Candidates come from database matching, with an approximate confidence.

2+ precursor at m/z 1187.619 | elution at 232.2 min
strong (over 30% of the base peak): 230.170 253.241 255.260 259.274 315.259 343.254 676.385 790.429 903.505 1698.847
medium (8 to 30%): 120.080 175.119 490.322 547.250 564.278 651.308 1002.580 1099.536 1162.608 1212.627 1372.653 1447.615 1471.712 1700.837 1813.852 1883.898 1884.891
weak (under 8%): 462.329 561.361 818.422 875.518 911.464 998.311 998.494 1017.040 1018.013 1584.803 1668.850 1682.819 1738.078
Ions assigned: 120.080 = immonium F; 175.119 = y1; 230.170 = whole tag; 315.259 = a1; 343.254 = b1; 462.329 = a2; 490.322 = b2; 547.250 = y4-NH3; 561.361 = b3; 564.278 = y4; 651.308 = y5; 676.385 = b4; 790.429 = b6; 875.518 = a7; 903.505 = b7; 911.464 = y7; 998.494 = y8; 1002.580 = b8; 1099.536 = y9; 1162.608 = b9; 1212.627 = y10; 1372.653 = y11; 1471.712 = y12; 1584.803 = y13; 1698.847 = y15; 1884.891 = y17
Best match: [TMT6plex]-LFADGGIVC[Carbamidomethyl]LTSFISPYER
Est. probability: 99%
Molecular formula: C106[13C]4H169N24[15N]O31S
Calculated monoisotopic mass: 2373.2242 Da
Backbone bonds with an ion: 14 of 18
Protein's organism: Mytilus galloprovincialis

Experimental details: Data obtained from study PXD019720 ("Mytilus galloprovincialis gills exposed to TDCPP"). Sample species: Mytilus galloprovincialis. The sample: run type: fraction series; material: gills; mixed conditions: control, solvent control (acetone) and TDCPP 10 µg/L at 7 and 28 days; extract: high pH reversed-phase peptide fraction; fraction: fraction 7. The proteins were cleaved with trypsin. Spectra from LTQ Orbitrap Elite.